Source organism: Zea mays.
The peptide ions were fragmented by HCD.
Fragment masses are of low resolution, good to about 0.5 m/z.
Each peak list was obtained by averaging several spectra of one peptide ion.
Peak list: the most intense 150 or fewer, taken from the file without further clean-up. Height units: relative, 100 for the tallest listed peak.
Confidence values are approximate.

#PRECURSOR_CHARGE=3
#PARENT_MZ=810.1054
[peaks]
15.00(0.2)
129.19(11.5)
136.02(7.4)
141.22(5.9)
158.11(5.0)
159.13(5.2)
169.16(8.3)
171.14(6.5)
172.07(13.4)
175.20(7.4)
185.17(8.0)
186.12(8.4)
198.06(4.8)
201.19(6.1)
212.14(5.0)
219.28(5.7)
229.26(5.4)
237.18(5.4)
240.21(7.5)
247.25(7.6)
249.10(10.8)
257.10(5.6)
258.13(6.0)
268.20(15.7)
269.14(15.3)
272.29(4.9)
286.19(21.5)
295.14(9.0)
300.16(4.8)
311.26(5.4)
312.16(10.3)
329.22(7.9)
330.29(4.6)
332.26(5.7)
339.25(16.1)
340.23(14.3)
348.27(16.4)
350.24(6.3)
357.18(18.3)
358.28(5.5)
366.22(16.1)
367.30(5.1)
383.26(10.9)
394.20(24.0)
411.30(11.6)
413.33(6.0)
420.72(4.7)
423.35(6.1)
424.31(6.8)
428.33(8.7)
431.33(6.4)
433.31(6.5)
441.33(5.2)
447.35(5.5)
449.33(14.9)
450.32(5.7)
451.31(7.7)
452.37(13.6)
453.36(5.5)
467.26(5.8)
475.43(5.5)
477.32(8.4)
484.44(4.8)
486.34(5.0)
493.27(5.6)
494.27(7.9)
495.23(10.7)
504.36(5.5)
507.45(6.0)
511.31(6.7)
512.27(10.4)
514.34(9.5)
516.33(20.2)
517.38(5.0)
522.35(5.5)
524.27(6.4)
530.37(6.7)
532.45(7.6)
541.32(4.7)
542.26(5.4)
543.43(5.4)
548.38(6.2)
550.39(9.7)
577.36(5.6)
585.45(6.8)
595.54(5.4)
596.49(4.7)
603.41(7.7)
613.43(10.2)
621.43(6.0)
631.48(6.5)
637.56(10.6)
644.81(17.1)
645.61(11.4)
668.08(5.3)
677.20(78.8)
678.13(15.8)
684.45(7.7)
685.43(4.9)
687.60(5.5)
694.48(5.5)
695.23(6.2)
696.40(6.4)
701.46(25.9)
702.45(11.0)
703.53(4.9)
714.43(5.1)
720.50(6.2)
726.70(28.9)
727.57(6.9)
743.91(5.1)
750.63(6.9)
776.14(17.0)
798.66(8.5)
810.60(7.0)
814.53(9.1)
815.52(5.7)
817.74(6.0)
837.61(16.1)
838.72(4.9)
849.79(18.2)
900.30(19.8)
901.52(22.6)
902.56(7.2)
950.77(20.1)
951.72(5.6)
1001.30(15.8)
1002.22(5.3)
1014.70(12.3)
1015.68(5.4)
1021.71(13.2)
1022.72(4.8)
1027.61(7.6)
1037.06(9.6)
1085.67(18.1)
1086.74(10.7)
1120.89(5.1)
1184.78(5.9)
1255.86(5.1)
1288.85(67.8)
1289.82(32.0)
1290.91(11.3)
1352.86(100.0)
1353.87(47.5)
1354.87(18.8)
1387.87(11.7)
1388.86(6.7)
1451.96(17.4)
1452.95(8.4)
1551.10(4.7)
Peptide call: GNNAATTTFVVPAVALSLGKPM(+15.99)PR (high, 99%)
Monoisotopic mass: 2427.2944 Da
Explained intensity: 44%
Bond coverage: 20 of 23
Interpreted peaks: y13 1352.86, y13^2 677.20, y13+i 1353.87, y14^2 726.70, y6 701.46, y8 901.52, b3 286.19, y4 516.33, y18^2 950.77, y17^2 900.30, b4 357.18, y16^2 849.79, y10 1085.67, y14 1451.96, y15^2 776.14, b4-H2O 339.25, b8^2 366.22, y19^2 1001.30, b3-H2O 268.20, b2 172.07, y9 1014.70, b5-NH3 411.30, y6+i 702.45, y10+i 1086.74, b6-NH3 512.27, y20^2 1037.06, y7 814.53, b5 428.33, y14+i 1452.95, y6-NH3 684.45, y1 175.20, y8+i 902.56, b6-H2O 511.31, y11 1184.78, y7+i 815.52, b4+i 358.28, y9+i 1015.68, y12 1255.86, y1-NH3 158.11, y4+i 517.38, y2 272.29, y15 1551.10